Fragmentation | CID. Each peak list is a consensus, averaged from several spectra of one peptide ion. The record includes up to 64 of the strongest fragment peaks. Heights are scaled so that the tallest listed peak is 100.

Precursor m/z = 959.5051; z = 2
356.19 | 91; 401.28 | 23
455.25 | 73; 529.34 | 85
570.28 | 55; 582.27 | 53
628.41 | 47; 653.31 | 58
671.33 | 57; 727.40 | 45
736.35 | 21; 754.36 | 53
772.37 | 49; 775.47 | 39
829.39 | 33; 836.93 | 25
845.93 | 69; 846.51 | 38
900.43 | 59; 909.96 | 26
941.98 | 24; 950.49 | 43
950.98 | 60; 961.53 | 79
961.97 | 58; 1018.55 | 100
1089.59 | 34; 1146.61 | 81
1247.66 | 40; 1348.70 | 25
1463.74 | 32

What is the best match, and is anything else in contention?
1. VQQVDTTGAGDAFVGALLR, probability 99%

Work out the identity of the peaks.
356.19 b3; 401.28 y3; 455.25 b4; 529.34 y5; 570.28 b5; 628.41 y6; 653.31 b6-H2O; 671.33 b6; 754.36 b7-H2O; 772.37 b7; 775.47 y7; 829.39 b8; 836.93 y17-H2O^2; 845.93 y17^2; 846.51 y8; 900.43 b9; 909.96 y18^2; 950.49 precursor-H2O^2; 950.98 precursor-NH3^2; 961.53 y9; 1018.55 y10; 1089.59 y11; 1146.61 y12; 1247.66 y13; 1348.70 y14; 1463.74 y15

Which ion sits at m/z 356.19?
The signal at m/z 356.19 is annotated b3: the first 3 residues (VQQ), charge 1+.